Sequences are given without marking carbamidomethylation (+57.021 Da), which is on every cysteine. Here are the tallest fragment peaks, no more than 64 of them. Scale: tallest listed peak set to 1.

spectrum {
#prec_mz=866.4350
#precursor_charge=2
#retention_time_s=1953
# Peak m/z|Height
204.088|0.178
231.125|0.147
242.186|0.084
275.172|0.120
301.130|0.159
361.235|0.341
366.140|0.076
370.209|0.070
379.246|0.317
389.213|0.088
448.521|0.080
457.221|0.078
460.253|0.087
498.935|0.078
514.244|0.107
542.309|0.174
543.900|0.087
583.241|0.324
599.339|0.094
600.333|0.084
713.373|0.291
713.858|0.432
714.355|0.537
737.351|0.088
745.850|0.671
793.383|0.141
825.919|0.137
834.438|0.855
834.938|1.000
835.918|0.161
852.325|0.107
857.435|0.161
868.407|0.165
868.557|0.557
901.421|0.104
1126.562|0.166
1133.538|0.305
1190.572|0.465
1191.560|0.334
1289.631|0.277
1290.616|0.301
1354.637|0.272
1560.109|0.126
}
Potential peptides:
  LKHYGPGWVSM(ox)ANAGK (confidence 99%)
Formula: C78H118N22O21S
Theoretical neutral mass: 1730.8563 Da
Mass error: -0.5 ppm
Explained intensity: 51%
Cleavages seen: 8 of 15
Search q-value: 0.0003
Species: Homo sapiens
Measured neutral mass: 1730.855 Da
Order not shown by the fragments: L1-K2, P6-W8, V9-M11, A14-K16
Fragment matches: 242.186 [b2], 275.172 [y3], 361.235 [b3-H2O], 379.246 [b3], 389.213 [y4], 460.253 [y5], 542.309 [b4], 599.339 [b5], 745.850 [y14(2+)], 793.383 [y8], 834.438 [p-CH4SO(2+)], 834.938 [p-CH4SO(2+) iso1], 857.435 [p-H2O(2+)], 1126.562 [y12-CH4SO], 1133.538 [y11], 1190.572 [y12], 1289.631 [y13-CH4SO]

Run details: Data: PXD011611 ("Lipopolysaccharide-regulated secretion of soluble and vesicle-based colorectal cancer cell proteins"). Origin (species): Homo sapiens. Digestion: trypsin. Instrument used: Q Exactive. Fragmentation used: HCD.